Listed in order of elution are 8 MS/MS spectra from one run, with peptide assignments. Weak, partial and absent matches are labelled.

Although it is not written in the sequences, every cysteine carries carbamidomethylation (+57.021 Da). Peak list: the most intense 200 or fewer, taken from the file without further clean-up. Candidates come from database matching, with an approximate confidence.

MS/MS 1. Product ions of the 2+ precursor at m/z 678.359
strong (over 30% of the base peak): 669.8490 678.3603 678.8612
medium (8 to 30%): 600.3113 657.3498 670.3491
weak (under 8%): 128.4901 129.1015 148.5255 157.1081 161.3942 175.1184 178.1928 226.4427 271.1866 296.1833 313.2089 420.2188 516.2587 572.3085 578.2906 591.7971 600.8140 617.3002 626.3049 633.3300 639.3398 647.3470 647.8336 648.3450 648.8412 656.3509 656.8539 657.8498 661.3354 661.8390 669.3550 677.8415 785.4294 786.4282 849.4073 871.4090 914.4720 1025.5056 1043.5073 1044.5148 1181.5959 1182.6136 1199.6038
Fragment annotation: p++ = 678.3603, p++ isotope = 678.8612, p-NH3++ = 669.8490, p-NH3++ isotope = 670.3491, y(10)++ = 600.3113, y(7) = 785.4294, b(2) = 313.2089, p-H2O++ = 669.3550, y(10)++ isotope = 600.8140, y(1) = 175.1184, y(9)-H2O = 1025.5056, y(9) = 1043.5073, y(8) = 914.4720, y(10) = 1199.6038, y(9) isotope = 1044.5148, b(10) = 1181.5959, y(7) isotope = 786.4282, b(2)-NH3 = 296.1833, y(10)-NH3++ = 591.7971, y(1)-H2O = 157.1081
Top candidate: RREEPGNITQR (firm, 99%)
PTMs: none
Monoisotopic mass: 1354.7066 Da
Backbone bonds with an ion: 5 of 10
Measured neutral mass: 1354.703 Da

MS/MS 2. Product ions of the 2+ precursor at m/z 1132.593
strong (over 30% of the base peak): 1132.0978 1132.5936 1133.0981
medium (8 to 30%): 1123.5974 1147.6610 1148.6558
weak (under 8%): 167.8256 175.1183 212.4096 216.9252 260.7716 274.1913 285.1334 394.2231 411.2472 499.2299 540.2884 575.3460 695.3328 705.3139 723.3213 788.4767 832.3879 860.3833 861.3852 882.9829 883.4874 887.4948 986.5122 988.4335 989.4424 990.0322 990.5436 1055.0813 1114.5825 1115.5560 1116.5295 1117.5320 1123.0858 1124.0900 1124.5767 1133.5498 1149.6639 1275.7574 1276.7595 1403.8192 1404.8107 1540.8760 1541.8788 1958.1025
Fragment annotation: y(10) = 1147.6610, y(10) isotope = 1148.6558, p-H2O++ = 1123.5974, y(12) = 1403.8192, p-H2O++ isotope = 1124.0900, y(11) = 1275.7574, y(11) isotope = 1276.7595, y(12) isotope = 1404.8107, y(1) = 175.1183, y(10) 2nd isotope = 1149.6639
Top candidate: FHKFDADQKGFITIVDVQR (good, 90%) or HFVDSHHQKPVNAIIEHVR via the M+1 peak (speculative, 5%)
PTMs: none
Monoisotopic mass: 2263.1750 Da
Backbone bonds with an ion: 4 of 18
Measured neutral mass: 2263.171 Da

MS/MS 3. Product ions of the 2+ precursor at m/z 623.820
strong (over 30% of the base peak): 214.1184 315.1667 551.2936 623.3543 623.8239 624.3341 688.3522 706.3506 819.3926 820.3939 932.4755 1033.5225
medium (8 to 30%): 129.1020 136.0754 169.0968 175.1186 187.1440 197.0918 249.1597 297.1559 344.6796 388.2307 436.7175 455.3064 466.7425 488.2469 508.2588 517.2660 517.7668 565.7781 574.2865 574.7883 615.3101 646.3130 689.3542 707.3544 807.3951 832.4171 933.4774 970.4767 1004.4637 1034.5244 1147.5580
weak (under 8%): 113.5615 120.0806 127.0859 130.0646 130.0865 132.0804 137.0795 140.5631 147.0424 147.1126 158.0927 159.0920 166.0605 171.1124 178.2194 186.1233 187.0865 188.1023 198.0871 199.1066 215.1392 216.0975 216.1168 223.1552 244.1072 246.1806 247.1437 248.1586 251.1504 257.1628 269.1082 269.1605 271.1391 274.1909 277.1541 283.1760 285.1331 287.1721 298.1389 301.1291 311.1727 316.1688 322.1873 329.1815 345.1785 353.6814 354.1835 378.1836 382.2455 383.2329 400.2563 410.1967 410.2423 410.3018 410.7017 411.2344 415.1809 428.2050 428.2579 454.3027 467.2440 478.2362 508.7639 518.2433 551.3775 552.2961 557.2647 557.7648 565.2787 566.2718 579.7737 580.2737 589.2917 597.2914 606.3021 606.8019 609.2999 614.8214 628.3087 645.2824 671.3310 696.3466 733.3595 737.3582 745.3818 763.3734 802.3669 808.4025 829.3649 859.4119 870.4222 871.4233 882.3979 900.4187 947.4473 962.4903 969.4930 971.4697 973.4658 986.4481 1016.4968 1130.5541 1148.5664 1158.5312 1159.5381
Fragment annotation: y(6) = 819.3926, y(5) = 688.3522, y(8) = 1033.5225, y(7) = 932.4755, b(3) = 315.1667, y(4) = 551.2936, b(2) = 214.1184, y(6) isotope = 820.3939, p++ = 623.8239, imm(Y) = 136.0754, y(8) isotope = 1034.5244, y(5) isotope = 689.3542, b(3)-H2O = 297.1559, y(8)++ = 517.2660, y(1) = 175.1186, y(5)++ = 344.6796, y(9)++ = 574.2865, y(7) isotope = 933.4774, y(3) = 388.2307, p-NH3++ = 615.3101, internal-TL-CO = 187.1440, y(8)++ isotope = 517.7668, y(8)-H2O++ = 508.2588, y(9)++ isotope = 574.7883, y(9) = 1147.5580, y(7)++ = 466.7425, y(9)-NH3++ = 565.7781, b(2)-NH3 = 197.0918, b(4)-H2O = 410.2423, p-H2O++ = 614.8214, y(4) isotope = 552.2961, internal-TL = 215.1392, y(9)-H2O++ = 565.2787, internal-NT = 216.0975, y(9) isotope = 1148.5664, y(6)++ = 410.1967, internal-NTL = 329.1815, y(6)-NH3 = 802.3669, internal-NTL-H2O = 311.1727, y(6)++ isotope = 410.7017, y(2)-NH3 = 257.1628, a(2) = 186.1233, y(5)-NH3 = 671.3310, y(8)-H2O++ isotope = 508.7639, internal-NT-H2O = 198.0871, b(3) isotope = 316.1688, internal-NT-CO = 188.1023, y(1)-NH3 = 158.0927, y(5)++ isotope = 345.1785, b(6) = 696.3466, internal-HY = 301.1291, y(2) = 274.1909, y(8)-NH3 = 1016.4968, internal-MH = 269.1082, b(7) = 859.4119, y(7)++ isotope = 467.2440, b(3)-NH3 = 298.1389, a(3) = 287.1721, imm(Y) isotope = 137.0795
Top candidate: VNTLMHYNVR (firm, 99%)
PTMs: none
Monoisotopic mass: 1245.6288 Da
Backbone bonds with an ion: 9 of 9
Measured neutral mass: 1245.625 Da

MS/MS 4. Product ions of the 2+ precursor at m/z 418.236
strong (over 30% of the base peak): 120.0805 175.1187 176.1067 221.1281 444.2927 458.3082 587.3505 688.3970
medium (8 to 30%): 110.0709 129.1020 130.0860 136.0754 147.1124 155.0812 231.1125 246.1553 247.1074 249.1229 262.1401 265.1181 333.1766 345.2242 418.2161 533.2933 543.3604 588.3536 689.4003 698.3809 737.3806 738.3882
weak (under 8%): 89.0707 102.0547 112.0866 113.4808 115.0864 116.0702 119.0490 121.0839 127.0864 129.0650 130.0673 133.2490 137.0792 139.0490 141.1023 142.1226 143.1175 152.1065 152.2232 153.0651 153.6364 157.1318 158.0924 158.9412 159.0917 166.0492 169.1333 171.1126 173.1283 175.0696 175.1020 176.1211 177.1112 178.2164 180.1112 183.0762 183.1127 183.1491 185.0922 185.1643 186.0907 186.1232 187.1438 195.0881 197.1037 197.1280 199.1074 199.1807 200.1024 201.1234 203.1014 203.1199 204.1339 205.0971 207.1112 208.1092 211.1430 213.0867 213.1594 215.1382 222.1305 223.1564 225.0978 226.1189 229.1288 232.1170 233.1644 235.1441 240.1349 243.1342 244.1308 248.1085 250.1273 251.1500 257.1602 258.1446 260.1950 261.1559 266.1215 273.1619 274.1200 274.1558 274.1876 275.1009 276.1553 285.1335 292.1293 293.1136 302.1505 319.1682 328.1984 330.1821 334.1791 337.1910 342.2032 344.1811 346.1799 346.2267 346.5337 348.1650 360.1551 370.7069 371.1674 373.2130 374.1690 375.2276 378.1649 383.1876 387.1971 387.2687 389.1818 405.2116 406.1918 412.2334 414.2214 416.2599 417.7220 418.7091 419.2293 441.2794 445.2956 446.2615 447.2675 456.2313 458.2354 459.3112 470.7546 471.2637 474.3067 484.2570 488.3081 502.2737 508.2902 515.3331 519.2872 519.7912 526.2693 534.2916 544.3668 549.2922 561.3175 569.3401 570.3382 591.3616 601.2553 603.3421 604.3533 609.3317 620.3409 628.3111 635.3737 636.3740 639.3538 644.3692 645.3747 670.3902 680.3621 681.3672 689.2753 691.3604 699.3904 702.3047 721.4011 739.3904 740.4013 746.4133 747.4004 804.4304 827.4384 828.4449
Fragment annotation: imm(F) = 120.0805, y(5) = 587.3505, y(6) = 688.3970, y(4) = 458.3082, a(2) = 221.1281, y(1) = 175.1187, y(3) = 345.2242, y(5) isotope = 588.3536, b(2)-H2O = 231.1125, y(6) isotope = 689.4003, y(2) = 246.1553, b(2) = 249.1229, y(5)-H2O = 569.3401, y(2)-NH3 = 229.1288, y(4) isotope = 459.3112, imm(F) isotope = 121.0839, y(1)-NH3 = 158.0924, b(3)-H2O = 360.1551, internal-EL-CO = 215.1382, a(2) isotope = 222.1305, imm(E) = 102.0547, y(3)-NH3 = 328.1984, y(6)-H2O = 670.3902, internal-EL = 243.1342, y(5)-H2O isotope = 570.3382, y(3) isotope = 346.2267, internal-TEL = 344.1811, b(3) = 378.1649, internal-VA-CO = 143.1175, internal-VA = 171.1126, b(2)-H2O isotope = 232.1170, internal-ELV = 342.2032, imm(R-NH3) = 112.0866, internal-LV-CO = 185.1643, y(4)-NH3 = 441.2794, b(2) isotope = 250.1273, y(1) isotope = 176.1211, internal-LV = 213.1594
Top candidate: FTELVAR (firm, 99%)
PTMs: none
Monoisotopic mass: 834.4600 Da
Backbone bonds with an ion: 6 of 6
Measured neutral mass: 834.457 Da

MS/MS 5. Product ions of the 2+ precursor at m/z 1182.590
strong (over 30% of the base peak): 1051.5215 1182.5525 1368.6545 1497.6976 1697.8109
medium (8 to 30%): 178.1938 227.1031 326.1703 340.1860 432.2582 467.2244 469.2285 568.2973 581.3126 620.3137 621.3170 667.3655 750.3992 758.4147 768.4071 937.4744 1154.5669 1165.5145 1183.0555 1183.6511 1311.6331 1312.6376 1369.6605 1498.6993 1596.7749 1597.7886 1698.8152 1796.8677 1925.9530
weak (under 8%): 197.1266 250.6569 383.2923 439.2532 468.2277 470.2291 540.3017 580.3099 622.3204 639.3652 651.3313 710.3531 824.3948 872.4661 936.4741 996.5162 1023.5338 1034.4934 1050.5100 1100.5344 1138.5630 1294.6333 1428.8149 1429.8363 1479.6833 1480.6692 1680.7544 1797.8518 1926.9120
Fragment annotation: y(13) = 1368.6545, y(14) = 1497.6976, y(16) = 1697.8109, b(5) = 568.2973, y(12) = 1311.6331, y(13) isotope = 1369.6605, y(7) = 758.4147, y(14) isotope = 1498.6993, b(7)-H2O = 750.3992, y(15) = 1596.7749, internal-PEIE = 469.2285, y(16) isotope = 1698.8152, b(6) = 667.3655, b(3) = 326.1703, y(15) isotope = 1597.7886, internal-PEI = 340.1860, y(12) isotope = 1312.6376, internal-PE = 227.1031, b(7) = 768.4071, y(18) = 1925.9530, y(4) = 432.2582, y(17) = 1796.8677, y(14)-NH3 = 1480.6692, y(8) = 872.4661, y(14)-H2O = 1479.6833, y(16)-NH3 = 1680.7544, a(6) = 639.3652, b(9) = 996.5162, y(10) = 1100.5344, b(4) = 439.2532, b(2) = 197.1266, internal-PEIE isotope = 470.2291, y(12)-NH3 = 1294.6333, a(5) = 540.3017
Top candidate: VPEIEVTVEGPNNNNPQTSAVR (firm, 99%)
PTMs: none
Monoisotopic mass: 2363.1717 Da
Backbone bonds with an ion: 13 of 21
Measured neutral mass: 2363.165 Da

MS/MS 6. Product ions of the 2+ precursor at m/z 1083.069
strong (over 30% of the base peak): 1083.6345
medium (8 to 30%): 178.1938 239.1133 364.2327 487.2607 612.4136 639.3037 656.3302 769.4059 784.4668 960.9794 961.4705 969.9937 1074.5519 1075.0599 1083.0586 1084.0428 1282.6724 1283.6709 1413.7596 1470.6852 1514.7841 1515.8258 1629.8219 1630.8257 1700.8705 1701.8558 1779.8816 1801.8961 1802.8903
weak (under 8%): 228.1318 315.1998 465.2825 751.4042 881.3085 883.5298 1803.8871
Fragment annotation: b(3) = 364.2327, y(15) = 1629.8219, y(5) = 487.2607, y(14) = 1514.7841, y(16) = 1700.8705, y(18)-H2O++ = 960.9794, y(17) = 1801.8961, y(18)++ = 969.9937, y(17) isotope = 1802.8903, y(15) isotope = 1630.8257, internal-HT = 239.1133, y(8) = 784.4668, p-NH3++ isotope = 1075.0599, p-NH3++ = 1074.5519, y(13) = 1413.7596, y(9) = 883.5298, b(4) = 465.2825, y(17) 2nd isotope = 1803.8871
Top candidate: LLHTADTCQLEVALIGASPR (good, 90%)
PTMs: only the fixed ones
Monoisotopic mass: 2164.1310 Da
Backbone bonds with an ion: 9 of 19
Measured neutral mass: 2164.123 Da

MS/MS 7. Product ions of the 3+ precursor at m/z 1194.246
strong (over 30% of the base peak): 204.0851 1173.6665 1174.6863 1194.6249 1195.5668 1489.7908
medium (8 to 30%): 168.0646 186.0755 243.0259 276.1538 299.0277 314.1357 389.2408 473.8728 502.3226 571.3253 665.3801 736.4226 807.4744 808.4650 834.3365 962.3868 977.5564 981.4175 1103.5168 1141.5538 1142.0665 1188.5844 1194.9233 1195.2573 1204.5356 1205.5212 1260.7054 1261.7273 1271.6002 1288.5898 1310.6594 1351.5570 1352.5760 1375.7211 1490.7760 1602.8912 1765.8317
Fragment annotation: y(11) = 1173.6665, y(14) = 1489.7908, y(12) = 1260.7054, y(28)-NH3++ = 1490.7760, y(9) = 977.5564, y(3) = 389.2408, y(13) = 1375.7211, b(11) = 1351.5570, b(7) = 834.3365, y(7) = 807.4744, y(5) = 665.3801, y(4) = 502.3226, y(15) = 1602.8912, b(22)++ = 1204.5356, y(2) = 276.1538, y(6) = 736.4226, b(8) = 962.3868, p-NH3+++ = 1188.5844, b(20)++ = 1103.5168, b(18)-NH3++ = 981.4175
Top candidate: ESGYM[+15.9949]HIQCTKPDTVGSALNDSPVGLAAYILEK (good, 90%)
PTMs: oxidation on M5
Monoisotopic mass: 3579.7225 Da
Backbone bonds with an ion: 15 of 32
Measured neutral mass: 3579.716 Da

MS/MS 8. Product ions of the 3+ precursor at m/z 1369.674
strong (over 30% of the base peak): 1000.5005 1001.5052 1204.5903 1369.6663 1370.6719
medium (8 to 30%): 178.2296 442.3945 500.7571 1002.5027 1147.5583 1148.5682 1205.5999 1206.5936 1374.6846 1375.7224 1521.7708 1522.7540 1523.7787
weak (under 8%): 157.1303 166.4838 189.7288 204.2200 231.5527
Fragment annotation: p+++ = 1369.6663, y(9) = 1000.5005, y(9) isotope = 1001.5052, y(11) = 1204.5903, y(14) = 1521.7708, y(11) isotope = 1205.5999, y(9)++ = 500.7571, y(13) = 1374.6846, y(9) 2nd isotope = 1002.5027, y(10) isotope = 1148.5682, y(11) 2nd isotope = 1206.5936, y(10) = 1147.5583
Top candidate: FVNEAVMCLQEGILATPAEGDIGAVFGLGFPPCLGGPFR (tentative, 60%)
Measured neutral mass: 4106.000 Da

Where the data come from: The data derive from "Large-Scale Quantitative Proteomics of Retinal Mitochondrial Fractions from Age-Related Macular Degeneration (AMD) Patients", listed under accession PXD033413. Sample from Homo sapiens. The sample: material: retinal pigment epithelium, organelle-enriched fraction; clinical group: early AMD (Minnesota Grading System stage 2). Enzymatic digestion was performed using trypsin. Analysis was carried out on Orbitrap Fusion Lumos.